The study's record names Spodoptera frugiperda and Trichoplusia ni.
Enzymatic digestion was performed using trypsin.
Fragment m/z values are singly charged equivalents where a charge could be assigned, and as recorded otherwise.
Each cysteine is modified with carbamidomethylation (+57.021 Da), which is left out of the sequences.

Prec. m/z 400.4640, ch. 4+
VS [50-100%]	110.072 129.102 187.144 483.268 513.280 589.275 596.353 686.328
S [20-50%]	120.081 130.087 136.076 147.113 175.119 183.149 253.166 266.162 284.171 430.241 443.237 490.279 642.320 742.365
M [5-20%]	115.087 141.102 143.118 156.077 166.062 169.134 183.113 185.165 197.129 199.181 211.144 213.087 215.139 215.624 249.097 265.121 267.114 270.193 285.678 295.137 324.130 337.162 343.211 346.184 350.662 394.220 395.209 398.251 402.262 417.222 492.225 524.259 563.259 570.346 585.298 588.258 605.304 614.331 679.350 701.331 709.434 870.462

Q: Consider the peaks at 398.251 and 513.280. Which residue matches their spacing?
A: Gap: 115.029 | Match: aspartate (D) | Residue mass: 115.027

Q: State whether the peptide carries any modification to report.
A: Yes, the peptide bears oxidation on M6.

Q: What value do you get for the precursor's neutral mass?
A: From (m/z − 1.00728) × 4 we get 1597.827 Da.

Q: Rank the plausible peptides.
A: LRQDEM(ox)TLIAQHK (99%)

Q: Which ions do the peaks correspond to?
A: imm H (110.072) | y1-H2O (129.102) | y1-NH3 (130.087) | y1 (147.113) | b2-NH3 (253.166) | y2-H2O (266.162) | b2 (270.193) | y2 (284.171) | internal AQH (337.162) | y3-H2O (394.220) | y3-NH3 (395.209) | b3 (398.251) | y4 (483.268) | b4 (513.280) | b10-H2O^2+ (585.298) | y5 (596.353) | b5 (642.320) | y6 (709.434)

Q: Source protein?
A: SFRICE_024437 (SFRICE_024437, A0A2H1WV08, Spodoptera frugiperda), residues 215 to 227 (not unique: other genes encoding it, 2).